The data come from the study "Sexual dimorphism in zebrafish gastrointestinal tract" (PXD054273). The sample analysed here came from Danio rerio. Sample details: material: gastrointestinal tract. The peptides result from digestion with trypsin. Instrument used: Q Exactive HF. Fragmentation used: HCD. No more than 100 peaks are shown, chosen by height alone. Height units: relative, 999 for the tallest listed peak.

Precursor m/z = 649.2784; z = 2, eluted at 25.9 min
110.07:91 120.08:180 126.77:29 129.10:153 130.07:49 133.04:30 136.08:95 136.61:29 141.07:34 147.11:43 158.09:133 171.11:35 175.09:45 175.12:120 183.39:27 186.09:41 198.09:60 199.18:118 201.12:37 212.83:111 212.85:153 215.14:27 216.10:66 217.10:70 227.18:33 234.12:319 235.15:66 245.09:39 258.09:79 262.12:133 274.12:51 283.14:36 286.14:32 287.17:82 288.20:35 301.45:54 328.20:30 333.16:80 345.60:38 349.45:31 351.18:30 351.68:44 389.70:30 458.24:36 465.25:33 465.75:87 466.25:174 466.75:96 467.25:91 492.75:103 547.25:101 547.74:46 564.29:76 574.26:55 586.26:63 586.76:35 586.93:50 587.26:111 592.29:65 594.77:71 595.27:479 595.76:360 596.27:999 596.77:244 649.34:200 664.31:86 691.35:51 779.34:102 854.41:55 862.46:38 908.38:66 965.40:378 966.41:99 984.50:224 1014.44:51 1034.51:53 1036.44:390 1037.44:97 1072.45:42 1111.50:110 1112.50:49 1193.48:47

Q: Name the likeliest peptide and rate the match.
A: NFAGEDC[Carbamidomethyl]SELR
Posterior probability: 99%

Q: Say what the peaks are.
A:
  1036.44 y9
  965.40 y8
  234.12 a2
  120.08 immonium F
  262.12 b2
  158.09 y1-NH3
  175.12 y1
  779.34 y6
  966.41 y8 iso1
  1037.44 y9 iso1
  664.31 y5
  333.16 b3
  908.38 y7
  245.09 b2-NH3
  288.20 y2
  133.04 immonium C(cam)

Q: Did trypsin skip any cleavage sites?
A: The peptide contains none.